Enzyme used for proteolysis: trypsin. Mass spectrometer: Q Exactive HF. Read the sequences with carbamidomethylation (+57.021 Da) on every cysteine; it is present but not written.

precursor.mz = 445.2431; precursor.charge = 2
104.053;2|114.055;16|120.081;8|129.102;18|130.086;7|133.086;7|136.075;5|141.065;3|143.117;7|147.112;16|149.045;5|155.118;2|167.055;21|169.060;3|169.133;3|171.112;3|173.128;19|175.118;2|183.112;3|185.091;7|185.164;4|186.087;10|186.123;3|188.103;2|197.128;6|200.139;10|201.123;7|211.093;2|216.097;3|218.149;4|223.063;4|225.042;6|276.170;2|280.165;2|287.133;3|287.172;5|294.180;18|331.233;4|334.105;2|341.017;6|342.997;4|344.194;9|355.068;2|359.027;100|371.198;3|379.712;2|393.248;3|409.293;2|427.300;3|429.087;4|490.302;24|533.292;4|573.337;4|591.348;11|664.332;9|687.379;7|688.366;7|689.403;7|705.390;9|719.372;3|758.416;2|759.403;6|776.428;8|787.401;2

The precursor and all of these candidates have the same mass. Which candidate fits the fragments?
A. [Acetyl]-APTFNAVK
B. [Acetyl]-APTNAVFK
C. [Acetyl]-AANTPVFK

Candidate C, [Acetyl]-AANTPVFK. The b and y ion matches total 3 for A, 5 for B and 9 for C.

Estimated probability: 0.99
Identified fragments: 490.302 [y4], 129.102 [y1-H2O], 294.180 [y2], 147.112 [y1], 114.055 [b1], 591.348 [y5], 344.194 [y6-H2O 2+], 705.390 [y6], 120.081 [imm. F], 776.428 [y7], 185.091 [b2], 130.086 [y1-NH3], 688.366 [y6-NH3], 687.379 [y6-H2O], 759.403 [y7-NH3], 287.172 [y5-H2O 2+], 573.337 [y5-H2O], 393.248 [y3], 287.133 [int(ANT)], 379.712 [y7-H2O 2+], 276.170 [y2-H2O], 758.416 [y7-H2O]